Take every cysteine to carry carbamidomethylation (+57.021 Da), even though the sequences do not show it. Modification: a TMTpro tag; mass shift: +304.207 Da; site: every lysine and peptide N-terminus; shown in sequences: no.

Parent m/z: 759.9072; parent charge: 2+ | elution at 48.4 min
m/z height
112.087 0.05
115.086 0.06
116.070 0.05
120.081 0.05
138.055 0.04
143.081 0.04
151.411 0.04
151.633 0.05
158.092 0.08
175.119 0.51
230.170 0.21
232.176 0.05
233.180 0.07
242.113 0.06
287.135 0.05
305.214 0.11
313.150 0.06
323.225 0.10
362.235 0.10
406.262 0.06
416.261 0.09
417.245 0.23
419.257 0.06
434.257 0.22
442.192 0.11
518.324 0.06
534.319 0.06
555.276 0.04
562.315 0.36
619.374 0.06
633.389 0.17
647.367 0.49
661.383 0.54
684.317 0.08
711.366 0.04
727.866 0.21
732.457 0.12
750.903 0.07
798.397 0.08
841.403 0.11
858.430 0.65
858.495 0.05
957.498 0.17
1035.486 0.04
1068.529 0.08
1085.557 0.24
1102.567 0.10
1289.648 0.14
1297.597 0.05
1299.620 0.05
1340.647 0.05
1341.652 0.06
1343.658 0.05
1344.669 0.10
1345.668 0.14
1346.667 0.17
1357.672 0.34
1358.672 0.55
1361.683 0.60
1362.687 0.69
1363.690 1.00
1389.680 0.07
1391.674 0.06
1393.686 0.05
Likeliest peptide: EQVPSGAELER
Confidence in the match: 99%
Modifications: only the fixed ones; Theoretical neutral mass: 1517.8010 Da; Matched intensity: 39%; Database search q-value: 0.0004; Source protein: LIM domain only protein 7 (LMO7, Q8WWI1); Species: Homo sapiens; Measured neutral mass: 1517.800 Da
Assigned peaks: immonium R-NH3 112.087; y1-NH3 158.092; y1 175.119; PSG internal 242.113; y2-NH3 287.135; tag ion 305.214; PSGA internal 313.150; a1 406.262; y3 417.245; b1 434.257; PSGAE internal 442.192; a2 534.319; PSGAEL internal 555.276; b2 562.315; a3 633.389; b3 661.383; precursor-H2O^2 750.903; y8-NH3 841.403; y8 858.430; y9 957.498; y10-NH3 1068.529; y10 1085.557; b8 1102.567

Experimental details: Sampled organism(s): Homo sapiens. Proteins were cut into peptides with trypsin. Instrument: Orbitrap Exploris 480, HCD.